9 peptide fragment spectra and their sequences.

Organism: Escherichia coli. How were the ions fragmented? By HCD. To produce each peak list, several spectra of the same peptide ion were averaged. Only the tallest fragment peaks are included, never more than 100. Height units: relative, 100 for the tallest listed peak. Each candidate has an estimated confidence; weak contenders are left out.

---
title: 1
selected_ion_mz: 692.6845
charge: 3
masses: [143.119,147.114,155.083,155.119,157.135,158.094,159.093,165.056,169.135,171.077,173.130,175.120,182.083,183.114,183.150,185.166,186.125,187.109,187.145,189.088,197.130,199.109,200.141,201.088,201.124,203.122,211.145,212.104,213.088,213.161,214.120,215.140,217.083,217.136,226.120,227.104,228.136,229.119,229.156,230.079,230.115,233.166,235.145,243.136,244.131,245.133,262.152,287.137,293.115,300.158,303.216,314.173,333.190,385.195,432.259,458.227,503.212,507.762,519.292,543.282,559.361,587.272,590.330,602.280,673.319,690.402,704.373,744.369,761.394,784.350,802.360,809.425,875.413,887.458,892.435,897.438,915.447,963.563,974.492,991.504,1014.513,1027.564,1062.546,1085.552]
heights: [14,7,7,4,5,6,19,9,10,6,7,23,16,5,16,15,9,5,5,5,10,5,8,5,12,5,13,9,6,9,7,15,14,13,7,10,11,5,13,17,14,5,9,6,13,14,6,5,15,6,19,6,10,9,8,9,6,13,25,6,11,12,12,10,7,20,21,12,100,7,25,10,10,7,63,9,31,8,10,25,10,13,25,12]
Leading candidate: TDSAQVAEIVAVMGNASVASR 0.99
Order taken from the database: T1-D2, S3-Q5
Annotation: 158.094 (y1-NH3), 175.120 (y1), 185.166 (internal IV-CO), 187.109 (internal SV), 189.088 (a2), 200.141 (internal QV-CO), 201.088 (internal AE), 213.161 (internal IV), 215.140 (internal EI-CO), 217.083 (b2), 228.136 (internal QV), 243.136 (internal EI), 262.152 (y2), 287.137 (internal SAQ), 300.158 (internal VAE), 314.173 (internal AEI), 333.190 (y3), 432.259 (y4), 503.212 (b5), 519.292 (y5), 590.330 (y6), 602.280 (b6), 673.319 (b7), 704.373 (y7), 744.369 (y8-NH3), 761.394 (y8), 784.350 (b8-H2O), 802.360 (b8), 875.413 (y9-NH3), 887.458 (a9), 892.435 (y9), 897.438 (b9-H2O), 915.447 (b9), 991.504 (y10), 1014.513 (b10), 1062.546 (y11), 1085.552 (b11)

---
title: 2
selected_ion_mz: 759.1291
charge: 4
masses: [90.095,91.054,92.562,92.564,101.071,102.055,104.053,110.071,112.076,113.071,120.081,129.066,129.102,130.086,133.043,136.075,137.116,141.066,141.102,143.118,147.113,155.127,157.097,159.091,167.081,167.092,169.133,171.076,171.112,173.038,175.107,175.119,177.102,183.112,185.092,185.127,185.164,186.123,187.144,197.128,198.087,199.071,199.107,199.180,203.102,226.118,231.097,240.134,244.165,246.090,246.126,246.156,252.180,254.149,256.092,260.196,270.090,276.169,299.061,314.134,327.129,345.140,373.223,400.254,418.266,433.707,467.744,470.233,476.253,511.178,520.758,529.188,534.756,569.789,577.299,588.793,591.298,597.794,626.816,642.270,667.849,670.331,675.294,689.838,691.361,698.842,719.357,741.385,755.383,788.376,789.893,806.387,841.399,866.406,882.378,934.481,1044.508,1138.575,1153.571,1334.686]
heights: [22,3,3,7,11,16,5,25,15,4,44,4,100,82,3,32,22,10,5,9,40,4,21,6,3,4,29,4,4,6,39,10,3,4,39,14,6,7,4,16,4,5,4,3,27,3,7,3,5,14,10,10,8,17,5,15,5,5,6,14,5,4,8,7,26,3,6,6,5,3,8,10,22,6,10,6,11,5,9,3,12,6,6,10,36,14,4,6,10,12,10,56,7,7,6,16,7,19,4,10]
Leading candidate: TTESQVHRELASGLSCPVGFKN(deam)GTDGTIK 0.99
Order taken from the database: E3-R8, P17-V18, G19-F20, G23-D25, G26-T27
Annotation: 101.071 (Imm-Q), 102.055 (Imm-E), 110.071 (Imm-H), 120.081 (Imm-F), 129.102 (y1-H2O), 130.086 (y1-NH3), 143.118 (internal GL-CO), 147.113 (y1), 157.097 (internal VG), 169.133 (internal PV-CO), 171.112 (internal GL), 175.107 (a2), 185.092 (b2-H2O), 185.127 (internal LA), 197.128 (internal PV), 203.102 (b2), 231.097 (internal TE), 254.149 (internal PVG), 260.196 (y2), 276.169 (internal FK), 314.134 (b3-H2O), 327.129 (internal ESQ-H2O), 345.140 (internal ESQ), 400.254 (y4-H2O), 418.266 (y4), 467.744 (y9++), 470.233 (b8++), 534.756 (b9++), 569.789 (y11++), 591.298 (b10++), 626.816 (b11++), 667.849 (y13++), 670.331 (b12++), 689.838 (b13-H2O++), 691.361 (y7), 698.842 (b13++), 719.357 (y14++), 755.383 (b14++), 788.376 (y8-H2O), 789.893 (b15-H2O++), 806.387 (y8), 841.399 (b16-H2O++), 934.481 (y9), 1138.575 (y11), 1334.686 (y13)

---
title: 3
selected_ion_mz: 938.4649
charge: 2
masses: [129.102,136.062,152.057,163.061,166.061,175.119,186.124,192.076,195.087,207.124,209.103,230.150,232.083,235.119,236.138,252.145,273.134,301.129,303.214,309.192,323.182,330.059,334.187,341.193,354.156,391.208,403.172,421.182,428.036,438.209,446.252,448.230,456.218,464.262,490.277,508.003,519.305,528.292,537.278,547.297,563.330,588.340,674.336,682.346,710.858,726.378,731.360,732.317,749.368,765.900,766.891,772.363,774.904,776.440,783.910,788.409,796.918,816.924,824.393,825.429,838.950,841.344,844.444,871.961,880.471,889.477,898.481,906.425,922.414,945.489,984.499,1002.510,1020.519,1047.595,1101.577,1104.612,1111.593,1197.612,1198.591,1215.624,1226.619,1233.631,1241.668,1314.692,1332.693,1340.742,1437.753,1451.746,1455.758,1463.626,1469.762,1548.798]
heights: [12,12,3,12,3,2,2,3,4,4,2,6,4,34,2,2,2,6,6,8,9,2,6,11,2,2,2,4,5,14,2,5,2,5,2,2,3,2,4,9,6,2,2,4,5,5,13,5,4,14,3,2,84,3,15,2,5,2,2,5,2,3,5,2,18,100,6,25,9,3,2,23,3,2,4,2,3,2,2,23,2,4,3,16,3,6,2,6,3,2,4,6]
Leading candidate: TKPHVNVGTIGH(ph)VDHGK 0.99
Order taken from the database: T1-K2, P3-H4, N6-V7, G8-I10, H12-V13, H15-K17
Annotation: 129.102 (y1-H2O), 186.124 (y2-H2O), 230.150 (b2), 309.192 (b3-H2O), 323.182 (y3-H2O), 334.187 (internal PHV), 341.193 (y3), 438.209 (y4-H2O), 446.252 (b4-H2O), 448.230 (internal PHVN), 456.218 (y4), 464.262 (b4), 537.278 (y5-H2O), 547.297 (internal PHVNV), 563.330 (b5), 710.858 (b13++), 776.440 (b7), 889.477 (precursor-H3PO4++), 1047.595 (b10), 1104.612 (b11)

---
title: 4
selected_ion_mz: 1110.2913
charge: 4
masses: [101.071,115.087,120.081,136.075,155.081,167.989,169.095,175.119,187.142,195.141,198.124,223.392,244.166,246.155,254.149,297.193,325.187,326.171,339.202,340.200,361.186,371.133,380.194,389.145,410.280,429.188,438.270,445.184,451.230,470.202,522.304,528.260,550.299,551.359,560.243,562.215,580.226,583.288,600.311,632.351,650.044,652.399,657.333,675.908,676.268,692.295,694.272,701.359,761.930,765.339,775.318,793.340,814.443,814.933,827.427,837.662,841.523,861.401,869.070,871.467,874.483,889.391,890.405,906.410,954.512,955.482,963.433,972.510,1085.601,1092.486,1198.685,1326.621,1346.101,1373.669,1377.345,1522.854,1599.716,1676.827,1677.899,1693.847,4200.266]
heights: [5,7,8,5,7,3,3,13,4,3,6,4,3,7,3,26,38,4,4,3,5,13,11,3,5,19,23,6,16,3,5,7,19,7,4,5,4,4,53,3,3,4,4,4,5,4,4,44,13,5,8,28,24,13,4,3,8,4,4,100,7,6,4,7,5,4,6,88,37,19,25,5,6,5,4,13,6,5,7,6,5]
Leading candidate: TDSEFNVIGEPEVFYC(cam)KPADDYLPQ(deam)PGAVLITGITPQEAR 0.90
Order taken from the database: T1-F5, P11-Q25, P26-V29, P36-E38
Annotation: 101.071 (Imm-Q), 120.081 (Imm-F), 136.075 (Imm-Y), 155.081 (internal PG), 169.095 (internal PA), 175.119 (y1), 246.155 (y2), 297.193 (internal KPA), 325.187 (internal PGAV), 326.171 (internal PEV), 361.186 (internal FNV), 438.270 (internal PGAVL), 551.359 (internal PGAVLI), 562.215 (b5-H2O), 580.226 (b5), 583.288 (y5-NH3), 600.311 (y5), 676.268 (b6-H2O), 694.272 (b6), 701.359 (y6), 761.930 (y15++), 765.339 (a7), 775.318 (b7-H2O), 793.340 (b7), 814.443 (y7), 871.467 (y8), 889.391 (b8-NH3), 890.405 (b8-NH3 13C), 906.410 (b8), 954.512 (y9-H2O), 955.482 (y9-NH3), 963.433 (b9), 972.510 (y9), 1085.601 (y10), 1092.486 (b10), 1198.685 (y11), 1522.854 (y15)

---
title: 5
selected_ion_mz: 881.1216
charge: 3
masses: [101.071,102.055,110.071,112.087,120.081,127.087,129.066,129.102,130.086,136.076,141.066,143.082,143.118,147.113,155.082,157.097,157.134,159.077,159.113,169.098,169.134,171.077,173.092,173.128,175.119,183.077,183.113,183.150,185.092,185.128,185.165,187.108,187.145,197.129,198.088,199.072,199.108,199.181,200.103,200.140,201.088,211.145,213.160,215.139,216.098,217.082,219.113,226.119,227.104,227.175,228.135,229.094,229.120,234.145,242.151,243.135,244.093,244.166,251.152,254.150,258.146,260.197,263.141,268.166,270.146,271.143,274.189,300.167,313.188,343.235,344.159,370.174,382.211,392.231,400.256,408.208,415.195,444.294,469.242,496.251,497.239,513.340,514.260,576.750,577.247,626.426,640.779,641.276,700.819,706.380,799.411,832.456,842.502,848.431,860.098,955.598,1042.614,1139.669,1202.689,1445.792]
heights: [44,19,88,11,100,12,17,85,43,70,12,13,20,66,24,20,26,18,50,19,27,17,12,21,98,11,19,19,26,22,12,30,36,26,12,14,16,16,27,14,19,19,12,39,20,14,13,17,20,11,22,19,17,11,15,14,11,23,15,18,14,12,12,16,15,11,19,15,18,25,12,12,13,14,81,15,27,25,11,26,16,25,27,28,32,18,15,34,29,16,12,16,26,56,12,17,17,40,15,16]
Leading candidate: SVGGNVVAQVTGM(ox)GDNPSLSELIGPVK 0.90
Order taken from the database: S1-V2, G3-N5, V7-N16, S18-L19, S20-E21, P25-V26
Annotation: 101.071 (Imm-Q), 102.055 (Imm-E), 129.102 (y1-H2O), 130.086 (y1-NH3), 147.113 (y1), 159.113 (a2), 169.098 (b2-H2O), 187.108 (b2), 226.119 (b3-H2O), 229.094 (internal GGN), 254.150 (internal GPV), 258.146 (internal VTG), 268.166 (internal IGP), 271.143 (internal GNV), 313.188 (internal NVV), 343.235 (y3), 400.256 (y4), 415.195 (b5), 496.251 (b6-H2O), 497.239 (b6-NH3), 513.340 (y5), 514.260 (b6), 626.426 (y6), 842.502 (y8), 1042.614 (y10), 1139.669 (y11)

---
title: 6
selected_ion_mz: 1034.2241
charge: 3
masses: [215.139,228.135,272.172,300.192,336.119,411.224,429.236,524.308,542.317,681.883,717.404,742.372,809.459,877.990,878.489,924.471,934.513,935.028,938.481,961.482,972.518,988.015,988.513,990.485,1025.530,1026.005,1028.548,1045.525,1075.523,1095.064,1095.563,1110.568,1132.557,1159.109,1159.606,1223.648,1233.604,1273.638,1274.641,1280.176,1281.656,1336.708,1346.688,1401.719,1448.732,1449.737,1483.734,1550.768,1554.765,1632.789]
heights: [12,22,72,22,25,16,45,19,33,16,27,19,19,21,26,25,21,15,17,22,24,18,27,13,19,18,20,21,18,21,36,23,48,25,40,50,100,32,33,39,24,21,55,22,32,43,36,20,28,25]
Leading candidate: SVLELIEKVDVHAIAHLTGGGFWENIPR 0.99
Order taken from the database: S1-L3, F22-I26, P27-R28
Annotation: 215.139 (internal LT), 228.135 (internal NI), 272.172 (y2), 300.192 (b3), 411.224 (b4-H2O), 429.236 (b4), 524.308 (b5-H2O), 542.317 (b5), 681.883 (b12++), 717.404 (b13++), 742.372 (y13++), 809.459 (b15++), 877.990 (b16++), 878.489 (b16++ 13C), 934.513 (b17++), 935.028 (b17++ 13C), 938.481 (y17++), 961.482 (y7), 988.015 (y18++), 988.513 (y18++ 13C), 1028.548 (precursor-NH3+++), 1045.525 (y19++), 1075.523 (y9), 1095.064 (y20++), 1095.563 (y20++ 13C), 1132.557 (y10), 1159.109 (y21++), 1159.606 (y21++ 13C), 1223.648 (y22++), 1233.604 (y11), 1280.176 (y23++), 1336.708 (y24++), 1346.688 (y12), 1483.734 (y13), 1554.765 (y14)

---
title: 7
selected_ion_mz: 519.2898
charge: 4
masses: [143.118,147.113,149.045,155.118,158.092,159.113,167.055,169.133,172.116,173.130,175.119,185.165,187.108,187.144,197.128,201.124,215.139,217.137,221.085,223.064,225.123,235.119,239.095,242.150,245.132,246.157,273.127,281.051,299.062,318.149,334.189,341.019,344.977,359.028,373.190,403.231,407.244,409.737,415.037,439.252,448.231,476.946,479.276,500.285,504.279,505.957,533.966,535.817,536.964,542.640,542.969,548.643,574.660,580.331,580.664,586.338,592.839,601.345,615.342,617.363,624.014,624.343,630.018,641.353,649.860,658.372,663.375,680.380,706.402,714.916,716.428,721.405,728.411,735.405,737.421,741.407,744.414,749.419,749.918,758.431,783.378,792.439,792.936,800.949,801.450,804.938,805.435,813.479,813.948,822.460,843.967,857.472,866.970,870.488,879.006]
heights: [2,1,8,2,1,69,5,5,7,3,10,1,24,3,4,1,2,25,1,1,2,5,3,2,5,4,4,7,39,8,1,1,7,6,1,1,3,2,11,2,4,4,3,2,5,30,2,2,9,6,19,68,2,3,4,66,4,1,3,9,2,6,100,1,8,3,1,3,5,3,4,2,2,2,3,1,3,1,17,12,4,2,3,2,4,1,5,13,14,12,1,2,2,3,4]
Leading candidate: SVMLQSLNNIRTLRAMAR 0.99
Order taken from the database: S1-V2, N9-R11, T12-R14, A15-M16
Annotation: 158.092 (y1-NH3), 159.113 (a2), 173.130 (internal SL-CO), 175.119 (y1), 187.108 (b2), 187.144 (internal TL-CO), 197.128 (internal TL-H2O), 201.124 (internal SL), 215.139 (internal TL), 217.137 (internal ML-CO), 242.150 (internal LQ), 245.132 (internal ML), 246.157 (y2), 318.149 (b3), 373.190 (internal MLQ), 409.737 (y7++), 439.252 (y11+++), 448.231 (y4), 476.946 (y12+++), 479.276 (y8-NH3++), 505.957 (y13+++), 535.817 (y9-NH3++), 548.643 (y14+++), 586.338 (y15+++), 592.839 (y10-NH3++), 601.345 (y10++), 630.018 (y16+++), 649.860 (y11-NH3++), 658.372 (y11++), 706.402 (y12-NH3++), 714.916 (y12++), 749.419 (y13-H2O++), 749.918 (y13-NH3++), 758.431 (y13++), 822.460 (y14++), 870.488 (y15-NH3++), 879.006 (y15++)

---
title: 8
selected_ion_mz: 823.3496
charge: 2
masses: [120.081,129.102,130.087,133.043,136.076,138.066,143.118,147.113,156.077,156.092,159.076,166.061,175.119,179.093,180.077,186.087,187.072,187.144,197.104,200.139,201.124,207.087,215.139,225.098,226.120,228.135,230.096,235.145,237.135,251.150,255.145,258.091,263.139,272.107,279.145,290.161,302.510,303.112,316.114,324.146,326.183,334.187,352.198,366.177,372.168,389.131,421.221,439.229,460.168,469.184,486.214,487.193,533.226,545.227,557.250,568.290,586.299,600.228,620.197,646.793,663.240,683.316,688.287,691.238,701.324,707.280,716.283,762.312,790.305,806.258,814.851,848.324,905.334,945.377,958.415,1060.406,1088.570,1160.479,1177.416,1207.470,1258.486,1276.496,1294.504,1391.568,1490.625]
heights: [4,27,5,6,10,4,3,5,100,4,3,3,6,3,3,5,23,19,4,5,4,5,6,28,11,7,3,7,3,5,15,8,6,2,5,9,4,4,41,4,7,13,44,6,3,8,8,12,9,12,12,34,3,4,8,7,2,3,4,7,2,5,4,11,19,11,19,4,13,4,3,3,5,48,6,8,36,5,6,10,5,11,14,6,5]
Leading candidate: TIHSFDPC(cam)MAC(cam)AVH 0.99
Order taken from the database: T1-I2
Annotation: 120.081 (Imm-F), 133.043 (Imm-C(cam)), 138.066 (y1-H2O), 156.077 (y1), 187.144 (a2), 197.104 (internal HS-CO), 207.087 (internal HS-H2O), 215.139 (b2), 225.098 (internal HS), 230.096 (internal PC(cam)-CO), 237.135 (y2-H2O), 251.150 (internal IH), 255.145 (y2), 258.091 (internal PC(cam)), 303.112 (internal AC(cam)A), 326.183 (y3), 334.187 (b3-H2O), 352.198 (b3), 372.168 (internal HSF), 389.131 (internal PC(cam)M), 421.221 (b4-H2O), 439.229 (b4), 460.168 (internal PC(cam)MA), 486.214 (y4), 487.193 (internal HSFD), 545.227 (b9++), 557.250 (y5), 568.290 (b5-H2O), 586.299 (b5), 620.197 (internal PC(cam)MAC(cam)), 683.316 (b6-H2O), 688.287 (y6), 691.238 (internal PC(cam)MAC(cam)A), 701.324 (b6), 707.280 (y12-H2O++), 716.283 (y12++), 848.324 (y7), 945.377 (y8), 958.415 (b8), 1060.406 (y9), 1160.479 (b10), 1207.470 (y10), 1276.496 (y11-H2O), 1294.504 (y11), 1391.568 (b12), 1490.625 (b13)

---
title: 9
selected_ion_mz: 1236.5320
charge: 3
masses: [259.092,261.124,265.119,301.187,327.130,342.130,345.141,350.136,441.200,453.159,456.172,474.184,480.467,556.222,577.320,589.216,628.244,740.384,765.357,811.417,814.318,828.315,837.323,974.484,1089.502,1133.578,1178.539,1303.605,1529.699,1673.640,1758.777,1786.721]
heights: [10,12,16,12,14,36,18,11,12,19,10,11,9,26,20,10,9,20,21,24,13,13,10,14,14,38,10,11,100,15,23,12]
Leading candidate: TGGEEDGVDNSHMDASALYTQPEDVDYAYTELSK 0.90
Order taken from the database: T1-E4, G7-A17, Y19-Q21, P22-E23, D24-V25, T30-K34
Annotation: 259.092 (internal EE), 265.119 (internal YT), 327.130 (b4-H2O), 342.130 (internal PED), 345.141 (b4), 350.136 (internal DYA), 441.200 (internal PEDV), 456.172 (b5-H2O), 474.184 (b5), 556.222 (internal PEDVD), 577.320 (y5), 589.216 (b6), 740.384 (y6), 765.357 (y13++), 811.417 (y7), 828.315 (b17-H2O++), 837.323 (b17++), 974.484 (y8), 1089.502 (y9), 1303.605 (y11), 1529.699 (y13), 1673.640 (b17), 1786.721 (b18)